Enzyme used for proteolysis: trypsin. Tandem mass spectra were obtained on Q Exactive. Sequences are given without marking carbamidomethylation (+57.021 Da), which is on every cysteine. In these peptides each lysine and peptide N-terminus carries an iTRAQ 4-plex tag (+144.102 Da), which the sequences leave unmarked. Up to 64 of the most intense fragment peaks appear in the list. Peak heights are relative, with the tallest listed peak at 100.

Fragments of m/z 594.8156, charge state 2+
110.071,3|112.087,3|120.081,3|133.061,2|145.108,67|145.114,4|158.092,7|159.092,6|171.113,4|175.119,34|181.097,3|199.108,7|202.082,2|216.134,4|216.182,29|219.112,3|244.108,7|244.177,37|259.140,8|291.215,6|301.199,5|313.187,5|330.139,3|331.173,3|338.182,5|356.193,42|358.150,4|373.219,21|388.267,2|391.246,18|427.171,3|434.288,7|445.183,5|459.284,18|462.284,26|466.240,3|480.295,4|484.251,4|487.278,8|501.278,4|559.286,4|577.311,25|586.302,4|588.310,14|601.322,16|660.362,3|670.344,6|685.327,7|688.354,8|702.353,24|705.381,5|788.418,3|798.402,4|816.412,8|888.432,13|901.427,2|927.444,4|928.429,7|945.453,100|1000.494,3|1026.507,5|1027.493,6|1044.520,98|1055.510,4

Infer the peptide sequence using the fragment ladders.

The neutral mass calculated from the precursor m/z 594.8156 and charge 2+ is 1187.617 Da.

From a start of water plus a proton (19.018), the y ions read from the C-terminal end:
y1 175.119: +156.101 = R
y3 373.219: +198.100 = a gap consistent with P + T
y4 501.278: +128.059 = Q
y5 588.310: +87.032 = S
y6 702.353: +114.043 = N
y7 888.432: +186.079 = W
y8 945.453: +57.021 = G
Taking the last y ion from MH+ leaves 243.17 = V with the terminal +144.10

b ladder, starting at 1.007 for a proton, read from the N-terminus:
b1 244.177: +243.170 = V with the terminal +144.10
b2 301.199: +57.022 = G
b3 487.278: +186.079 = W
b4 601.322: +114.044 = N
b5 688.354: +87.032 = S
b6 816.412: +128.058 = Q
Remainder from the last b ion to MH+ minus water: 354.20 = an unassigned stretch

These steps get as far as VGWNSQ<gap 198.100>R, leaving the gaps open.

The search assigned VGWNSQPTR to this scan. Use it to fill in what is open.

Gap 198.100 -> PT (198.100)
The whole peptide comes to 1187.617 Da, against 1187.617 measured.

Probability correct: 99%
Ion assignments: [(175.119, "y1"), (373.219, "y3"), (501.278, "y4"), (588.310, "y5"), (702.353, "y6"), (888.432, "y7"), (945.453, "y8"), (244.177, "b1"), (301.199, "b2"), (487.278, "b3"), (601.322, "b4"), (688.354, "b5"), (816.412, "b6"), (158.092, "y1-NH3"), (259.140, "y2-NH3"), (356.193, "y3-NH3"), (484.251, "y4-NH3"), (685.327, "y6-NH3"), (927.444, "y8-H2O"), (928.429, "y8-NH3"), (670.344, "b5-H2O"), (798.402, "b6-H2O"), (216.182, "a1"), (459.284, "a3"), (660.362, "a5"), (788.418, "a6"), (586.302, "precursor-NH3++"), (171.113, "int. PT-CO"), (181.097, "int. PT-H2O"), (199.108, "int. PT"), (202.082, "int. NS"), (244.108, "int. GW"), (330.139, "int. NSQ"), (358.150, "int. GWN"), (445.183, "int. GWNS"), (112.087, "imm(R-NH3)"), (159.092, "imm(W)"), (145.108, "intact tag")]